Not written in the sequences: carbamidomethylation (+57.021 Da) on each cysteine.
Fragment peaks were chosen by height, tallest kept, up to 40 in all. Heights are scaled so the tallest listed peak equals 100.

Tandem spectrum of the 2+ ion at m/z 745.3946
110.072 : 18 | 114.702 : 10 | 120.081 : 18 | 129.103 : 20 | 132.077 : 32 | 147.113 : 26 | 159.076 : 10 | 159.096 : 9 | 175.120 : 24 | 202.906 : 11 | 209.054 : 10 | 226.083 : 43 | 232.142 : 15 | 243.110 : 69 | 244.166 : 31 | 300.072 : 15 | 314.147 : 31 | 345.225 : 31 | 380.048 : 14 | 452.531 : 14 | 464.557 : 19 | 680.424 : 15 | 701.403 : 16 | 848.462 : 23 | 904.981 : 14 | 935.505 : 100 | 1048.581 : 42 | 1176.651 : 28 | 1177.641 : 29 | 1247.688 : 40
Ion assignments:
120.081	immonium F
175.120	y1+
226.083	b2-NH3+
232.142	y2+
243.110	b2+
314.147	b3+
345.225	y3+
701.403	y6+
848.462	y7+
935.505	y8+
1048.581	y9+
1176.651	y10+
1247.688	y11+
Hits:
* NQAQISFIQDIGR, probability 0.99
Modifications: none | Molecular formula: C64H104N20O21 | Monoisotopic mass: 1488.7685 Da | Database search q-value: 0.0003 | Protein's organism: Homo sapiens | Measured neutral mass: 1488.775 Da

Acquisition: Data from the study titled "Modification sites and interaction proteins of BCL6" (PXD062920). The sample is from Homo sapiens. Recorded for this sample: material: BCL6 immunocomplex gel band; extract: BCL6 immunoprecipitation, in-gel trypsin digest; treatment: bait: BCL6. Proteins were proteolysed with trypsin. Spectra from Orbitrap Fusion Lumos, fragmentation method HCD.